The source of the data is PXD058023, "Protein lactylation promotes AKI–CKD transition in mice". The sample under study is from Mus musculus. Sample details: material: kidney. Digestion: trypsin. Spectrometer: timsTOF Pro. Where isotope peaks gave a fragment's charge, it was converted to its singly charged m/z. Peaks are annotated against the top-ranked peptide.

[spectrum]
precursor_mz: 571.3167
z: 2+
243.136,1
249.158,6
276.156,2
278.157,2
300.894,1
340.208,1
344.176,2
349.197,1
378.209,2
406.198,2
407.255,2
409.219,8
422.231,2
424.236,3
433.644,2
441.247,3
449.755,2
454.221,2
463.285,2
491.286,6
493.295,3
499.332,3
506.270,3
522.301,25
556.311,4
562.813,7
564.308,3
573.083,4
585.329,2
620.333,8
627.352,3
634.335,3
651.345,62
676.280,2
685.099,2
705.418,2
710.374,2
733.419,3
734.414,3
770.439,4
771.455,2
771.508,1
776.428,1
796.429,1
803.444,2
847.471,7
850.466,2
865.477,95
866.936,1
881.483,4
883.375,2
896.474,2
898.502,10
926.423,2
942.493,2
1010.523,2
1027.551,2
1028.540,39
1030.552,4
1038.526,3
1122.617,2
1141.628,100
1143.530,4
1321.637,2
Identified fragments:
409.22: y3
522.30: y4
651.35: y5
865.48: y6
1028.54: y7
491.29: b3
620.33: b4
733.42: b5
896.47: b6
847.47: y6-H2O
424.24: y6-H2O 2+
1010.52: y7-H2O
249.16: a2
705.42: a5
1141.63: parent
406.20: internal ELY
Proposed peptide: LYK[+86.0368]ELYAR
Confidence: 90%
Theoretical neutral mass: 1140.6179 Da
Bond coverage: 6 of 7
Protein match: Rho guanine nucleotide exchange factor 2 (Arhgef2, Q60875)
Location: 352-359
Protein's organism: Mus musculus